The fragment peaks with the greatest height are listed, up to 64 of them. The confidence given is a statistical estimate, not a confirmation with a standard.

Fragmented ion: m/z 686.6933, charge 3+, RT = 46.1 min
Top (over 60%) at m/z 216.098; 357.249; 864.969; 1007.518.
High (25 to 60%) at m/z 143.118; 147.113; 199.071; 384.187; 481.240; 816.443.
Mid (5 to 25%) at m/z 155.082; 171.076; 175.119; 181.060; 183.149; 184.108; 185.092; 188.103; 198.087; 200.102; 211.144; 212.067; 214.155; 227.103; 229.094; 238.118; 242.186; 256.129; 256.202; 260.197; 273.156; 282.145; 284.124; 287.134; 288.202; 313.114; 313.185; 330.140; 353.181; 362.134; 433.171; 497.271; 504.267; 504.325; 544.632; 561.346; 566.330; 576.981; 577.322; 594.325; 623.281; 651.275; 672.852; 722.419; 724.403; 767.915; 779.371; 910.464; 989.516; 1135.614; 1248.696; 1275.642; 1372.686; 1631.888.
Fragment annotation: [(147.113, "y1"), (155.082, "internal-PG"), (183.149, "internal-PL-28"), (185.092, "internal-PS"), (188.103, "a2"), (198.087, "b2-18"), (199.071, "b2-17"), (200.102, "internal-AQ"), (211.144, "internal-PL"), (216.098, "b2"), (229.094, "internal-NN"), (238.118, "internal-PSA-18"), (242.186, "y2-18"), (256.129, "internal-PSA"), (260.197, "y2"), (282.145, "internal-PPS"), (284.124, "internal-PGE"), (287.134, "internal-SAQ"), (313.114, "b3-17"), (313.185, "internal-AQI"), (330.140, "b3"), (353.181, "internal-PPSA"), (357.249, "y3"), (384.187, "internal-PSAQ"), (481.240, "internal-PPSAQ"), (497.271, "internal-PSAQI"), (504.267, "y9^2"), (576.981, "y16^3"), (594.325, "internal-PPSAQI"), (651.275, "internal-PGEYGF"), (724.403, "y6"), (767.915, "y14^2"), (816.443, "y15^2"), (864.969, "y16^2"), (910.464, "y8"), (989.516, "y9-18"), (1007.518, "y9"), (1135.614, "y10"), (1248.696, "y11"), (1631.888, "y15")]
Plausible peptides:
1. TNNPPSAQIKPGEYGFPLK - 0.99
Mods: none | Precursor mass error: -0.1 ppm | Bonds covered: 12 of 18 | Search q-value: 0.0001 | Species: Escherichia coli | Order not fixed by the main ion series: T1-N2, S6-Q8, G12-E13, Y14-F16

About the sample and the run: The sample was taken from Escherichia coli. The proteins had been digested by trypsin. Setup: Q Exactive, HCD.